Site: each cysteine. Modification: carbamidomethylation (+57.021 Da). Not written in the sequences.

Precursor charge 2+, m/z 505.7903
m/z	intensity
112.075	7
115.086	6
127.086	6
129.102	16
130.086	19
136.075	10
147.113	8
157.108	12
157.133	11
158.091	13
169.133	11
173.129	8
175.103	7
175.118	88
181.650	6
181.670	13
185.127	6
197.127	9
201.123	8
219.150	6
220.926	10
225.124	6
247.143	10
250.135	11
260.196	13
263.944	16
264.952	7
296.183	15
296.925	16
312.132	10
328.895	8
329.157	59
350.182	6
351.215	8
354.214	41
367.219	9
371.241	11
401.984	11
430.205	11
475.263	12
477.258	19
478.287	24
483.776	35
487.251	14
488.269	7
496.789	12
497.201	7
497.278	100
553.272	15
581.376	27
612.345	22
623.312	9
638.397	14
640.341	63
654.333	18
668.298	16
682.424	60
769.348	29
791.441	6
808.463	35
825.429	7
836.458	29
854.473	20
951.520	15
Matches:
1) RGDTPLPVR | 99%
Modified residues: none; Theoretical neutral mass: 1009.5669 Da; Matched intensity: 55%; Backbone bonds with an ion: 5 of 8; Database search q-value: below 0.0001; Protein match: Conserved alanine and glycine and valine rich protein (Rv2696c, I6XF31); Species: Mycobacterium tuberculosis; Neutral mass: 1009.566 Da; Residues whose order the peaks leave open: G2-D3, P5-L6, P7-V8
Annotated peaks:
175.118,y1 +R
371.241,y3 +PV
581.376,y5 +PL
682.424,y6 +T
854.473,y8 +GD
329.157,b3 +RGD
430.205,b4 +T
640.341,b6 +PL
836.458,b8 +PV
157.108,y1-H2O
158.091,y1-NH3
354.214,y3-NH3
312.132,b3-NH3
623.312,b6-NH3
612.345,a6
808.463,a8
496.789,prec-H2O 2+
497.278,prec-NH3 2+
169.133,int. PV-CO
197.127,int. PV

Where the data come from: The material is from Mycobacterium tuberculosis H37Rv. The protein sample was treated with trypsin for digestion. Spectra from Orbitrap Eclipse.